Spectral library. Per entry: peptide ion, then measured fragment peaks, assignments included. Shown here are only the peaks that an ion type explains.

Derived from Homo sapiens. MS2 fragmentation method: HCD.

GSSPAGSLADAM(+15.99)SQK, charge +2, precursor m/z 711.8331
141.103 323 PA-CO internal
147.114 89 y1
169.097 262 PA internal
185.093 129 SP internal
214.083 97 b3-H2O
226.120 272 PAG internal
313.151 109 SPAG internal
362.203 303 y3
516.281 303 y5-CH4SO
526.230 123 b7-H2O
564.289 94 y12-CH4SO^2+
580.279 502 y5
587.289 82 y12-H2O^2+
587.778 80 y12-NH3^2+
596.293 555 y12^2+
631.305 163 y6-CH4SO
695.305 475 y6
702.345 374 y7-CH4SO
766.343 642 y7
879.424 290 y8
959.486 447 y10-CH4SO
966.464 146 y9
1023.484 999 y10
1030.525 273 y11-CH4SO
1094.520 371 y11
Assignment confidence: almost certain, 99%